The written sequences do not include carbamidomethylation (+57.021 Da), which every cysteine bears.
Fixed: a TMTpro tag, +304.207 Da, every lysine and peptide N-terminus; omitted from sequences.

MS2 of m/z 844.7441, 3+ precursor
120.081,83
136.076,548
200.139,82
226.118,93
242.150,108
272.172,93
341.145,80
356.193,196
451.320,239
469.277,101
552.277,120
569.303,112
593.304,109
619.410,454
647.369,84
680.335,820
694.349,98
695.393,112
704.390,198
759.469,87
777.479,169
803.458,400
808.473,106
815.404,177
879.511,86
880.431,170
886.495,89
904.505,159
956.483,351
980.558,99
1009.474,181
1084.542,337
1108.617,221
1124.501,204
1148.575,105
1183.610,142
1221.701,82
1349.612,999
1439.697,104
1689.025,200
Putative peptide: SCQYLQVPQDEWTGYTPR - 0.99
Chemical formula: C106[13C]7H167N27[15N]2O35S; Monoisotopic mass: 2531.2076 Da; Precursor mass error: +1.1 ppm; Explained intensity: 57%; Protein's organism: Rattus norvegicus; Observed mass: 2531.210 Da; Residues the ladder does not order: S1-C2, Y4-L5, P8-Q9, G14-T16, P17-R18
Peak assignments:
mz,ion
272.17,y2 +PR
593.30,y5 +GYT
694.35,y6 +T
880.43,y7 +W
1009.47,y8 +E
1124.50,y9 +D
1349.61,y11 +PQ
552.28,b2 +SC
680.34,b3 +Q
956.48,b5 +YL
1084.54,b6 +Q
1183.61,b7 +V
356.19,y3-NH3
226.12,internal-PQ
242.15,internal-LQ
341.15,internal-PQD
136.08,imm Y

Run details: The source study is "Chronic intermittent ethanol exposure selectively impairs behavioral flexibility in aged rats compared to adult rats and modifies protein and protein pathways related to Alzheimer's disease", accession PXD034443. This sample is of Rattus norvegicus origin. Sample conditions: material: hippocampus; time: young adult (8 weeks old at start); tmt mix: ethanol gavage and water gavage rats; fraction: 21. Protease: trypsin. Instrument of acquisition: Q Exactive HF.